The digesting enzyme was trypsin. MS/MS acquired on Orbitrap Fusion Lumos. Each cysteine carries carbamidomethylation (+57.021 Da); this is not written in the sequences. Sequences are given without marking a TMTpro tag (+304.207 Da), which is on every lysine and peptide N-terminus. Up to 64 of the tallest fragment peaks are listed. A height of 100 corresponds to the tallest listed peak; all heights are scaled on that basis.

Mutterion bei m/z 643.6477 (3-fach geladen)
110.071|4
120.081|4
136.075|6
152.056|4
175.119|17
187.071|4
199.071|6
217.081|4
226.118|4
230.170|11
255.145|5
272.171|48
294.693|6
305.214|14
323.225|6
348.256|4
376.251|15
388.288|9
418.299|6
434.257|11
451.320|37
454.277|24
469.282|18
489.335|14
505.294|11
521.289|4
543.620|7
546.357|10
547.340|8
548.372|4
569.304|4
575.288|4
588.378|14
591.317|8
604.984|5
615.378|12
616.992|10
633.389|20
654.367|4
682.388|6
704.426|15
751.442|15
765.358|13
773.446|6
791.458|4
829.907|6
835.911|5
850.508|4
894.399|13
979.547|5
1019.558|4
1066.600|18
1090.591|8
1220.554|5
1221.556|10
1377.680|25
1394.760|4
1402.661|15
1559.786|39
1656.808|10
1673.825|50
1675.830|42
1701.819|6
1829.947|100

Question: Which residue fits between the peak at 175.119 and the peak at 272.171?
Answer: The two peaks differ by 97.052; this matches proline (P), residue mass 97.053.

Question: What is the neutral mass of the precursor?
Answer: Mass (neutral) 1927.921 Da, computed as (m/z − 1.00728) × 3.

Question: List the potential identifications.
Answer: {"SEEDEVRLDLS[+79.9663]PR": "99%"}

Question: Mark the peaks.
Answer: 175.12: y1; 272.17: y2; 521.29: b2; 765.36: b4; 894.40: b5; 575.29: b7(2+); 1377.68: b9; 255.15: y2-NH3; 454.28: y4-H3PO4; 569.30: y5-H3PO4; 682.39: y6-H3PO4; 469.28: y8-H3PO4(2+); 1066.60: y9-H3PO4; 591.32: y10-H3PO4(2+); 1559.79: b11-H3PO4; 305.21: whole tag